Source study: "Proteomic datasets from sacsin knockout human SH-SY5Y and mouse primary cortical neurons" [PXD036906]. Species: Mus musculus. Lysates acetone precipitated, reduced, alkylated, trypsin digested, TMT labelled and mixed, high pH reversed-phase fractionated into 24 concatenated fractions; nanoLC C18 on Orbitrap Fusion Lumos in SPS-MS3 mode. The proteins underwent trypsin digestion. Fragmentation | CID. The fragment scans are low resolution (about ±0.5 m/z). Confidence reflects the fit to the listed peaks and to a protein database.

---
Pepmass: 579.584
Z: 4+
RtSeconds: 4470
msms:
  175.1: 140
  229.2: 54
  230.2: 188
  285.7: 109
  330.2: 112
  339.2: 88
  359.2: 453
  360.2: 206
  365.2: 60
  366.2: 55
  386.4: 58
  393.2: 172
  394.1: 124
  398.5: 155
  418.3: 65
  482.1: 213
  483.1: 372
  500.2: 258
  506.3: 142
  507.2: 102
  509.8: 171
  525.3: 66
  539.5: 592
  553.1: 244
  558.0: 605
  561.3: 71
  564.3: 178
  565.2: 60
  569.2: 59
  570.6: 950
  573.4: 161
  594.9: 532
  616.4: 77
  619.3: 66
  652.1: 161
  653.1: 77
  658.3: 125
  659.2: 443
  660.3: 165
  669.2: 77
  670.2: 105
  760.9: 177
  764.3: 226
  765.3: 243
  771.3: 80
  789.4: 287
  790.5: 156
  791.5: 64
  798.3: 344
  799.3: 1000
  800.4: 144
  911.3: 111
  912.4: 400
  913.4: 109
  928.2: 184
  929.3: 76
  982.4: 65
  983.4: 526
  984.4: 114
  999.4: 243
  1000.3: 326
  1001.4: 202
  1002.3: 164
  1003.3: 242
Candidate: [TMT6plex]-TATGTQPLQPPQAPQPPK[TMT6plex]
Confidence: 90%
PTMs: a TMT 6/10/11-plex tag on the N-terminus and a TMT 6/10/11-plex tag on K18
Elemental formula: C98[13C]8H173N25[15N]2O30
Explained intensity: 26%
Bond coverage: 5 of 17
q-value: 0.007
Organism: Mus musculus
Neutral mass: 2314.307 Da
Order taken from the database: T1-Q6, P7-L8, P10-A13, P14-Q15, P16-K18
Fragment matches: 285.7: y3++; 398.5: y5++; 564.3: b9++; 570.6: y3+; 594.9: y9++; 659.2: y10++; 760.9: b13++; 764.3: y12++; 771.3: b6-H2O+; 789.4: b6+; 790.5: b6+ M+1; 982.4: b8-NH3+; 999.4: b8+